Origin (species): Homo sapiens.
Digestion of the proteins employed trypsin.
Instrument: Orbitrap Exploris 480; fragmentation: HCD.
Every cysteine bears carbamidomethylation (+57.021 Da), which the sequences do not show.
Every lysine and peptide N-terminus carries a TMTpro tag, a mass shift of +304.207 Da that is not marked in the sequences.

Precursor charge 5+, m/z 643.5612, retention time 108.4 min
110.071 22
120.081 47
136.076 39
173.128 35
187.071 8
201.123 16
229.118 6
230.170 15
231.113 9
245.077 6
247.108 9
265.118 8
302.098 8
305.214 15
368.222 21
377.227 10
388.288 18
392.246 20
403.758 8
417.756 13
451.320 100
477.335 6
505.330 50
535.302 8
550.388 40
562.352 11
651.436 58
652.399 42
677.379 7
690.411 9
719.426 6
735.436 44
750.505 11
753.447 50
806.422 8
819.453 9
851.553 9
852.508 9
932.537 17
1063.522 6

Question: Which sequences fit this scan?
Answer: SIFTVEGAEKEDEGVYTVTVK
Estimated probability: 99%
Other contenders: none found

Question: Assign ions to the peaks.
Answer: [(451.320, "y1"), (651.436, "y3"), (753.447, "b4"), (505.330, "b2"), (120.081, "immonium F"), (735.436, "b4-H2O"), (652.399, "b3"), (550.388, "y2"), (136.076, "immonium Y"), (173.128, "TV-CO internal"), (392.246, "b1"), (201.123, "TV internal"), (305.214, "tag ion"), (750.505, "y4"), (562.352, "EK internal"), (247.108, "YT-H2O internal"), (852.508, "b5"), (851.553, "y5"), (690.411, "GAEK internal"), (302.098, "DEG internal"), (806.422, "EKED internal"), (187.071, "EG internal"), (265.118, "YT internal"), (677.379, "KED internal"), (229.118, "VE internal"), (245.077, "ED internal"), (477.335, "a2")]

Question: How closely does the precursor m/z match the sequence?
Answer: Against the calculated m/z of 643.5600, the error is +1.8 ppm.

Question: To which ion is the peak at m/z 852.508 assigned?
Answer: Identity of m/z 852.508: b5 - the first 5 residues (SIFTV), charge 1+.